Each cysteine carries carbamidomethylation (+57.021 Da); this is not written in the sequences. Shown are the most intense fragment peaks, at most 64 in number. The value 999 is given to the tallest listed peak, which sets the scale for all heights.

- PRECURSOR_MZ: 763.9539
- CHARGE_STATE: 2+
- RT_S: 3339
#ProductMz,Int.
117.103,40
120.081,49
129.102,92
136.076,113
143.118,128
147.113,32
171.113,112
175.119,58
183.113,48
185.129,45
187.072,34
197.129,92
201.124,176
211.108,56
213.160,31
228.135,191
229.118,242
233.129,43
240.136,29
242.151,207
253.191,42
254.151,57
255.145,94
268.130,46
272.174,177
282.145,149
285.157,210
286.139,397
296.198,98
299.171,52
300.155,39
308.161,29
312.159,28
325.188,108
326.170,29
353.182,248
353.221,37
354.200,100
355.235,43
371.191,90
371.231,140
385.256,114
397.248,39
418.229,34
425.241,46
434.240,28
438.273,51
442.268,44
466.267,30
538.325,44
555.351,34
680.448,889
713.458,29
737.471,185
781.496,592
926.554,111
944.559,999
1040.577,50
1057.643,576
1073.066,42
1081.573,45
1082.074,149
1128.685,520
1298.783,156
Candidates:
  VQ[Deamidated]GLALYTPVVLPR - 90%
  VQGLALYTPVVLPR isolated at M+1 - 10%
Error: +4.2 ppm
Explained intensity: 71%
Source protein: Angiotensinogen (AGT, P01019)
Taxon: Homo sapiens
Order not shown by the fragments: V1-Q2, P9-V11
Fragment ions for the first candidate:
imm. Y	136.076
internal GL-CO	143.118
internal GL	171.113
y1	175.119
internal LA	185.129
internal Q[Deamidated]G	187.072
internal PV	197.129
a2	201.124
b2-H2O	211.108
internal VL	213.160
b2	229.118
internal GLA	242.151
y2-NH3	255.145
b3-H2O	268.130
y2	272.174
b3	286.139
internal PVV	296.198
internal Q[Deamidated]GL	300.155
internal GLAL	355.235
internal Q[Deamidated]GLA	371.191
y3	385.256
internal TPVV	397.248
y6	680.448
y7	781.496
y8-H2O	926.554
y8	944.559
y9	1057.643
y10	1128.685
y12	1298.783

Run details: In terms of species, the sample is from Homo sapiens. Fragmentation: HCD.